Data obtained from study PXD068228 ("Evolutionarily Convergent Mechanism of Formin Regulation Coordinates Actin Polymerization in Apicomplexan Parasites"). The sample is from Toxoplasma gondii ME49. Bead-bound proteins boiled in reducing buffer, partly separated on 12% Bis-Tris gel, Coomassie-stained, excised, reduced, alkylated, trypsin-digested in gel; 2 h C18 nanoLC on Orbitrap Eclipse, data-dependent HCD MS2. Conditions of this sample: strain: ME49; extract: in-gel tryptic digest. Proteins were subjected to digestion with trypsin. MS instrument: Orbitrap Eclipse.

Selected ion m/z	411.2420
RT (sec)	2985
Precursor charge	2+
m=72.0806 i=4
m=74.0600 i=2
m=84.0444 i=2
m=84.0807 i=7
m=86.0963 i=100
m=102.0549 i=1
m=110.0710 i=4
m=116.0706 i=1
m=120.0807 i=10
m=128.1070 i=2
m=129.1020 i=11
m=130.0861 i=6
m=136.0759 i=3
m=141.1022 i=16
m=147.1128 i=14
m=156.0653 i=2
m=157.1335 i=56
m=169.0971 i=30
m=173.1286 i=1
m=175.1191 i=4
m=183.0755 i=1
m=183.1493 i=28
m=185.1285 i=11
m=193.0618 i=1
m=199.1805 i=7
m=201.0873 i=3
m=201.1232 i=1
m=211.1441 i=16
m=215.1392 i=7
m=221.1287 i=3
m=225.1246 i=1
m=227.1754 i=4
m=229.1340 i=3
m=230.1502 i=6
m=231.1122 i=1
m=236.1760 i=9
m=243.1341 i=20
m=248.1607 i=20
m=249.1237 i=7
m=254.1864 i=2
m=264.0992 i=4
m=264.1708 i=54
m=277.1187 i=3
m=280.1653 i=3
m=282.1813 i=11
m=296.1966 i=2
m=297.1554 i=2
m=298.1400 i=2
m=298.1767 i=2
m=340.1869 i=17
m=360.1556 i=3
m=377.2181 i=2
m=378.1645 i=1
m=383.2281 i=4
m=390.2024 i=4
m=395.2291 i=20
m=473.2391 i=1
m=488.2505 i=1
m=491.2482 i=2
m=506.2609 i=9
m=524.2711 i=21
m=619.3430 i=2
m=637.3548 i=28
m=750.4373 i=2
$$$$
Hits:
1) ALIEFTK	0.99
Mods: none
Molecular formula: C39H64N8O11
Mass error: -0.0 ppm
Explained intensity: 63%
Bond coverage: 6 of 6
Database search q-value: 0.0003
Species: Toxoplasma gondii
Observed mass: 820.469 Da
Fragment matches: 74.0600 [imm. T] | 84.0444 [imm. E-H2O] | 84.0807 [imm. K-NH3] | 86.0963 [imm. L/I] | 102.0549 [imm. E] | 120.0807 [imm. F] | 129.1020 [y1-H2O] | 130.0861 [y1-NH3] | 147.1128 [y1] | 157.1335 [a2] | 185.1285 [b2] | 199.1805 [LI-CO internal] | 215.1392 [IE-CO internal] | 221.1287 [FT-CO internal] | 225.1246 [IE-H2O internal] | 227.1754 [LI internal] | 230.1502 [y2-H2O] | 231.1122 [FT-H2O internal] | 243.1341 [IE internal] | 248.1607 [y2] | 249.1237 [FT internal] | 277.1187 [EF internal] | 360.1556 [EFT-H2O internal] | 377.2181 [y3-H2O] | 378.1645 [EFT internal] | 390.2024 [IEF internal] | 395.2291 [y3] | 491.2482 [IEFT internal] | 506.2609 [y4-H2O] | 524.2711 [y4] | 619.3430 [y5-H2O] | 637.3548 [y5] | 750.4373 [y6]